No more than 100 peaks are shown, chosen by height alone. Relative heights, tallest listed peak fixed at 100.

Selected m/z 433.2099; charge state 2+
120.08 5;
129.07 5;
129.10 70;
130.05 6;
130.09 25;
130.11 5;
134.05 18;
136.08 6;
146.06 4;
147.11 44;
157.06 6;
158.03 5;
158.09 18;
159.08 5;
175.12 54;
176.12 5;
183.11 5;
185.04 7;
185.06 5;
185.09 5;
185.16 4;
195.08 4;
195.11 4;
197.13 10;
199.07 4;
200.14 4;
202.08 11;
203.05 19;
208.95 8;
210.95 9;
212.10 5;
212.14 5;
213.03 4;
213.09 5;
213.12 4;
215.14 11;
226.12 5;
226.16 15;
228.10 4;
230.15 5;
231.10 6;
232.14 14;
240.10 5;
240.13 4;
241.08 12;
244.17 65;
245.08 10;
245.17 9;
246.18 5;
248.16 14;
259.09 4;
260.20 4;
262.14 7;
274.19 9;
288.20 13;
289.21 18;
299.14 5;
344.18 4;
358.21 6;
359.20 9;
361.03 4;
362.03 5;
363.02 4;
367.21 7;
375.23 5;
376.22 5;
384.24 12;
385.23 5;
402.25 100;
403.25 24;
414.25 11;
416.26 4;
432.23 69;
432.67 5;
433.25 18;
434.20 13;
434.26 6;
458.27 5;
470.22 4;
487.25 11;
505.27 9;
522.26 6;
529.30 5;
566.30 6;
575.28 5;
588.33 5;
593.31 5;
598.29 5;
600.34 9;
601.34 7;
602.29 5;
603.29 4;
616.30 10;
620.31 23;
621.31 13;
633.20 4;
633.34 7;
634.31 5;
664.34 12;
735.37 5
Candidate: SNAAM[Oxidation]LDK
Confidence: 90%
PTMs: oxidation on M5 | Chemical formula: C34H60N10O14S | Explained intensity: 18% | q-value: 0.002 | Observed mass: 864.405 Da
Labelled peaks:
m/z 129.10: y1-H2O
m/z 130.09: y1-NH3
m/z 130.11: y1-H2O isotope
m/z 147.11: y1
m/z 185.06: b2-NH3
m/z 202.08: b2
m/z 262.14: y2
m/z 375.23: y3
m/z 458.27: y4-CH4SO
m/z 522.26: y4
m/z 593.31: y5
m/z 664.34: y6

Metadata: Organism: Arabidopsis thaliana. enzyme=trypsin. Mass spectrometer: Q Exactive.